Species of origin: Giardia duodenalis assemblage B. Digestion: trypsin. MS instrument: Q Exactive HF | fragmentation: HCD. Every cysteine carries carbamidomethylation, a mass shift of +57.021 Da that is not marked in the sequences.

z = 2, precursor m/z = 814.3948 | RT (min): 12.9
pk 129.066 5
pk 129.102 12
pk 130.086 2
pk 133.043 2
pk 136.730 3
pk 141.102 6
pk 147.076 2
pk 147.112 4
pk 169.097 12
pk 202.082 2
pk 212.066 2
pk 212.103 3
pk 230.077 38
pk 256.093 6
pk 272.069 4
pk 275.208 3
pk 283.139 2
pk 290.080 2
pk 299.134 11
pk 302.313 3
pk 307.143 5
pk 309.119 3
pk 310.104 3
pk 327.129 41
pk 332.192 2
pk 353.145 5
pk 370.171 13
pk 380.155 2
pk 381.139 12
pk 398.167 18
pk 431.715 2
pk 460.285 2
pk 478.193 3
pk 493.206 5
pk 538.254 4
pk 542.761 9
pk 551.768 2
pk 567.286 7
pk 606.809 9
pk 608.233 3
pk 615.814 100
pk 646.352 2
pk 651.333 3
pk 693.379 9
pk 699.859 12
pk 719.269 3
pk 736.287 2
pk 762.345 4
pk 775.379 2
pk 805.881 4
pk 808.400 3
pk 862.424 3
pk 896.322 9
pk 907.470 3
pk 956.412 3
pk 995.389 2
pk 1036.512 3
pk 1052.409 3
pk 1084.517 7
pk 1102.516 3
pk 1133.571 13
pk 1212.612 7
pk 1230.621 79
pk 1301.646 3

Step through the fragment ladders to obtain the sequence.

Precursor m/z 814.3948 at 2+ works out to 1626.775 Da neutral mass.

y series, C-terminal residue first, counted from water plus a proton (19.018):
y1 147.112: +128.094 = K
y2 275.208: +128.096 = K
y(n) 693.379: +418.171 = a gap, left open
y(n) 808.400: +115.021 = D
y(n) 907.470: +99.070 = V
y(n) 1036.512: +129.042 = E
y(n) 1133.571: +97.059 = P
y(n) 1230.621: +97.050 = P
y(n) 1301.646: +71.025 = A
Last y ion to whole peptide (MH+): 326.14 = maybe Y + Y

We read the b series from the N-terminus, starting from a proton (1.007):
b2 230.077: +229.070 = tentatively D + N, order unknown
b3 327.129: +97.052 = P
b4 398.167: +71.038 = A

Together the steps give (229.070 Da)PAPPEVD(418.171 Da)KK, with each open stretch written as its mass.

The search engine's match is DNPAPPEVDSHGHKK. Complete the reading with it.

229.070: DN, 229.070 by calculation
418.171: SHGH, 418.171 by calculation
Its calculated mass is 1626.775 Da, and the precursor gives 1626.775.

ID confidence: very high, 99%
Peak identities:
y(1)-H2O	129.102
y(1)-NH3	130.086
int. PA-CO	141.102
y(1)	147.112
int. PA	169.097
a(2)	202.082
b(2)-H2O	212.066
int. NP	212.103
b(2)	230.077
y(2)	275.208
int. NPA	283.139
a(3)	299.134
b(3)-H2O	309.119
b(3)-NH3	310.104
b(3)	327.129
a(4)	370.171
b(4)-H2O	380.155
b(4)-NH3	381.139
b(4)	398.167
b(5)-NH3	478.193
int. PPEVD	538.254
y(10)++	567.286
y(11)-H2O++	606.809
y(11)++	615.814
y(12)++	651.333
y(6)	693.379
y(13)++	699.859
prec-NH3++	805.881
y(7)	808.400
y(8)	907.470
y(9)	1036.512
y(10)	1133.571
y(11)-H2O	1212.612
y(11)	1230.621
y(12)	1301.646
Likely also present: ECNGNGVCQDGECK (2+), giving b(2) 290.080, y(2) 307.143, y(4) 493.206, y(5) 608.233, y(6) 736.287, y(7) 896.322, y(8) 995.389, y(9) 1052.409